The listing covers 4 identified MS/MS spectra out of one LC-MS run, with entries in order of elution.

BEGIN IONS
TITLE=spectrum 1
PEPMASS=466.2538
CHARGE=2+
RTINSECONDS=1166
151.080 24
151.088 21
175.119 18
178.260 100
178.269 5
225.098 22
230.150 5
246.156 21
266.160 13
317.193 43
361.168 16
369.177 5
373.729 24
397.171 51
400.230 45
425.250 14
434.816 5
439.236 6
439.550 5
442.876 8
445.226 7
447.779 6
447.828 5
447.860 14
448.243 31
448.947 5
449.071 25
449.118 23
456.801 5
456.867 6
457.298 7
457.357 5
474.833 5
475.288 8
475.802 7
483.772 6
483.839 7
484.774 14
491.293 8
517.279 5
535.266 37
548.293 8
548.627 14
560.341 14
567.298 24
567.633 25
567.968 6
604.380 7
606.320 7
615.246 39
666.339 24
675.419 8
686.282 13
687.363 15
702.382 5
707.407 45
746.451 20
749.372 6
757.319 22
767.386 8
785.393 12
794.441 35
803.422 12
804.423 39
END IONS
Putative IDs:
#1 HSFVAAATK: 0.99
Modifications: none; Theoretical neutral mass: 930.4923 Da; Error: +0.8 ppm; Bond coverage: 4 of 8
Peak labels: 707.407 [y7]; 794.441 [y8]; 666.339 [b7-H2O]; 225.098 [b2]; 560.341 [y6]; 785.393 [b8]; 767.386 [b8-H2O]; 230.150 [y2-H2O]

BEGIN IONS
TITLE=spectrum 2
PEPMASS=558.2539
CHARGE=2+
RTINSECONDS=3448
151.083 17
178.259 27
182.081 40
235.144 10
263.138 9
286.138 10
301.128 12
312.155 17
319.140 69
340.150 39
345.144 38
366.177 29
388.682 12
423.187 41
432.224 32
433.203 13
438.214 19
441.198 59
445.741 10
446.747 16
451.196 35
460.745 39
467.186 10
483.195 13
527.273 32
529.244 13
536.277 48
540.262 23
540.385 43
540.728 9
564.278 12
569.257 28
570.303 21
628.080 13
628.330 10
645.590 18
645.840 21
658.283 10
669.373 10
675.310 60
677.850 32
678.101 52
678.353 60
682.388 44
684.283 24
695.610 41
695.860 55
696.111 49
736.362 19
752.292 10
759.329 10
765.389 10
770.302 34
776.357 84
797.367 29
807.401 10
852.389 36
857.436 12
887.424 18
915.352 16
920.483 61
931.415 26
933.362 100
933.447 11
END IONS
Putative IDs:
#1 (-17.03)-QEVTQDLHY: 0.99
Modifications: cyclisation to pyroglutamate on the N-terminus; Theoretical neutral mass: 1114.4931 Da; Error: +0.1 ppm; Bond coverage: 7 of 8
Peak labels: 776.357 [y6]; 319.140 [y2]; 675.310 [y5]; 441.198 [b4]; 423.187 [b4-H2O]; 182.081 [y1]; 340.150 [b3]; 432.224 [y3]; 366.177 [internal DLH]; 797.367 [b7]; 569.257 [b5]; 684.283 [b6]; 438.214 [y7++]; 312.155 [a3]; 529.244 [y4-H2O]; 388.682 [y6++]; 301.128 [y2-H2O]; 759.329 [y6-NH3]; 658.283 [y5-NH3]

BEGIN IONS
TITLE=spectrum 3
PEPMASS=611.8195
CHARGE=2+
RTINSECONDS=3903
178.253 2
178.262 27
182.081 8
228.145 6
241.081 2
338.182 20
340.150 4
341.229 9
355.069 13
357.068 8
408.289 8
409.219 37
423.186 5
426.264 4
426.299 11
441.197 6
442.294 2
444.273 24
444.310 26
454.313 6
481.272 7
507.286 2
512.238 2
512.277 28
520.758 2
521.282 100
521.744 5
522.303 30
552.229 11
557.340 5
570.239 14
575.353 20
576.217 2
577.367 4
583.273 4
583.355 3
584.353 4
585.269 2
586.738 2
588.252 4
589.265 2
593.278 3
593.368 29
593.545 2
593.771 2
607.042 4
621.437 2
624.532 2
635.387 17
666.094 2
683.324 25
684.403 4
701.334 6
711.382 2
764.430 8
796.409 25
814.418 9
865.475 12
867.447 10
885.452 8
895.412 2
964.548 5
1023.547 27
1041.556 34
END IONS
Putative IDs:
#1 EEVTELLARY: 0.99
Modifications: none; Theoretical neutral mass: 1221.6241 Da; Error: +0.3 ppm; Bond coverage: 8 of 9
Peak labels: 521.282 [b9++]; 409.219 [y3]; 1041.556 [b9]; 522.303 [y4]; 512.277 [b9-H2O++]; 1023.547 [b9-H2O]; 796.409 [b7-H2O]; 683.324 [b6-H2O]; 338.182 [y2]; 635.387 [y5]; 570.239 [b5-H2O]; 865.475 [y7]; 867.447 [b8-H2O]; 814.418 [b7]; 341.229 [internal LAR]; 885.452 [b8]; 182.081 [y1]; 764.430 [y6]; 441.197 [b4-H2O]; 701.334 [b6]; 454.313 [internal LLAR]; 228.145 [internal AR]; 964.548 [y8]; 340.150 [b3-H2O]; 588.252 [b5]; 241.081 [b2-H2O]

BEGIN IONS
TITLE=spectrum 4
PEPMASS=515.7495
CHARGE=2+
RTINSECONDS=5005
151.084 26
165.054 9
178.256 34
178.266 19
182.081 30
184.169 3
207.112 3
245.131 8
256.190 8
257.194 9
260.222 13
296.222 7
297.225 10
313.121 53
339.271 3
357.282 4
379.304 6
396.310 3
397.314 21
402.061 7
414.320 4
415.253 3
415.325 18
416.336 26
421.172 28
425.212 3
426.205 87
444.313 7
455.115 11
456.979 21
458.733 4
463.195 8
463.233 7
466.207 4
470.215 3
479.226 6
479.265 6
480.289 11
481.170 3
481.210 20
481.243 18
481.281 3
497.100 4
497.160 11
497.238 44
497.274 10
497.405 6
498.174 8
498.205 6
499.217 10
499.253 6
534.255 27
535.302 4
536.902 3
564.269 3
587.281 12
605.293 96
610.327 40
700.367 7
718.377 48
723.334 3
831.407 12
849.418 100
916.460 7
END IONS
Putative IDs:
#1 SFGELALMY: 0.99
Modifications: none; Theoretical neutral mass: 1029.4841 Da; Error: +0.3 ppm; Bond coverage: 5 of 8
Peak labels: 849.418 [b8]; 605.293 [b6]; 426.205 [y3]; 313.121 [y2]; 718.377 [b7]; 497.238 [y4]; 610.327 [y5]; 182.081 [y1]; 421.172 [b4]; 534.255 [b5]; 831.407 [b8-H2O]; 587.281 [b6-H2O]; 245.131 [internal LM]; 700.367 [b7-H2O]; 207.112 [a2]

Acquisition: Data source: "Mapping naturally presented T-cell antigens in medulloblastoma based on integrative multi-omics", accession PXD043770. The sample is from Homo sapiens. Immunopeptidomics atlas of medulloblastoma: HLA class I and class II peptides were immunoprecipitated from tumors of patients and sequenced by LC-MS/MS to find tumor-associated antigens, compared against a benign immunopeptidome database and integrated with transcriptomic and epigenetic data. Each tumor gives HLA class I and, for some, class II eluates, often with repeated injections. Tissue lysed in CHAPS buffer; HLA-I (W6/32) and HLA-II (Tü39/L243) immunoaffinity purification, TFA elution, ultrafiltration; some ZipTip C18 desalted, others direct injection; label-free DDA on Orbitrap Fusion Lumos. Sample conditions: material: brain tumor tissue; clinical group: medulloblastoma; extract: HLA class I immunoprecipitation (W6/32). These peptides were analyzed without prior protease digestion. The peptide ions were fragmented by CID; the mass spectrometer was Orbitrap Fusion Lumos.